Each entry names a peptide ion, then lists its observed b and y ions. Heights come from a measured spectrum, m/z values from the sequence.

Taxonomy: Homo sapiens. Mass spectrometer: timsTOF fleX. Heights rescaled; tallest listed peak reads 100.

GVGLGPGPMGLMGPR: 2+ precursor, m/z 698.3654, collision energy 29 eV
327.203 [36] (b4) | 384.224 [100] (b5) |
460.234 [52] (y4) | 481.277 [48] (b6) |
538.298 [45] (b7) | 630.339 [42] (y6) |
761.380 [51] (y7) | 766.392 [48] (b9) |
823.413 [83] (b10) | 858.432 [12] (y8) |
915.454 [73] (y9) | 936.497 [46] (b11) |
1012.507 [72] (y10) | 1067.538 [9] (b12) |
1069.528 [32] (y11) | 1124.559 [20] (b13) |
1182.612 [41] (y12)

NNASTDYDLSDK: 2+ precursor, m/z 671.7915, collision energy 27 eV
229.093 [19] (b2) | 262.140 [19] (y2) |
300.130 [94] (b3) | 349.172 [30] (y3) |
387.162 [29] (b4) | 462.256 [13] (y4) |
577.283 [34] (y5) | 603.237 [33] (b6) |
740.346 [30] (y6) | 766.300 [11] (b7) |
855.373 [35] (y7) | 881.327 [12] (b8) |
956.421 [85] (y8) | 994.411 [11] (b9) |
1043.453 [100] (y9) | 1081.443 [7] (b10) |
1114.490 [72] (y10) | 1196.470 [2] (b11) |
1228.533 [12] (y11)

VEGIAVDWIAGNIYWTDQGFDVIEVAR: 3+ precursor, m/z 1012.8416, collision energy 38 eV
246.156 [67] (y2) | 686.420 [40] (y6) |
801.446 [51] (y7) | 870.436 [84] (b8) |
983.520 [58] (b9) | 991.984 [52] (y17++) |
1027.503 [100] (y18++) | 1054.557 [53] (b10) |
1084.045 [47] (y19++)

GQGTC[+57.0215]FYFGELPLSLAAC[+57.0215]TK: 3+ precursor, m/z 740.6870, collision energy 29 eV
480.763 [100] (y9++) | 550.265 [59] (y5) |
651.256 [30] (b6) | 663.349 [65] (y6) |
750.381 [45] (y7) | 814.319 [46] (b7) |
863.466 [76] (y8) | 938.952 [55] (y16++) |
960.518 [45] (y9) | 961.387 [28] (b8) |
1018.409 [21] (b9) | 1147.451 [79] (b10) |
1260.535 [31] (b11)

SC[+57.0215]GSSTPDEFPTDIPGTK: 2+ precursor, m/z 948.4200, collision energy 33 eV
305.091 [58] (b3) | 392.123 [49] (b4) |
402.235 [100] (y4) | 479.155 [47] (b5) |
515.319 [8] (y5) | 580.203 [22] (b6) |
630.346 [17] (y6) | 792.283 [64] (b8) |
828.446 [52] (y8) | 975.515 [36] (y9) |
1068.394 [32] (b10) | 1316.637 [47] (y12) |
1417.685 [7] (y13) | 1494.605 [7] (b14) |
1591.749 [36] (y15)

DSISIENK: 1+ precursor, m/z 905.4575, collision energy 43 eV
261.156 [64] (y2) | 316.150 [38] (b3) |
390.198 [49] (y3) | 403.182 [50] (b4) |
503.282 [91] (y4) | 516.266 [37] (b5) |
590.314 [91] (y5) | 645.309 [100] (b6) |
703.398 [59] (y6) | 759.352 [13] (b7) |
790.430 [46] (y7)

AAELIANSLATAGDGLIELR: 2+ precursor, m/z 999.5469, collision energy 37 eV
288.203 [44] (y2) | 385.208 [39] (b4) |
417.246 [77] (y3) | 498.292 [52] (b5) |
530.330 [35] (y4) | 569.329 [61] (b6) |
643.414 [51] (y5) | 683.372 [84] (b7) |
700.435 [53] (y6) | 770.404 [42] (b8) |
815.462 [48] (y7) | 872.484 [100] (y8) |
883.488 [48] (b9) | 943.521 [92] (y9) |
954.525 [34] (b10) | 1044.568 [33] (y10) |
1055.573 [57] (b11) | 1115.605 [31] (y11) |
1126.610 [36] (b12) | 1183.632 [37] (b13) |
1298.659 [33] (b14) | 1315.722 [29] (y13) |
1429.765 [18] (y14) | 1468.764 [62] (b16) |
1500.802 [38] (y15)

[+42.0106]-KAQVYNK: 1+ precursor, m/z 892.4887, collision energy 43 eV
370.208 [89] (b3) | 424.219 [86] (y3) |
469.277 [100] (b4) | 523.287 [60] (y4) |
632.340 [77] (b5) | 651.346 [40] (y5) |
746.383 [54] (b6)

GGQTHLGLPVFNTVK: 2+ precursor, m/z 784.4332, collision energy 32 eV
246.181 [100] (y2) | 481.215 [48] (b5) |
594.299 [54] (b6) | 764.405 [42] (b8) |
804.461 [55] (y7) | 974.567 [11] (y9) |
1325.758 [66] (y12)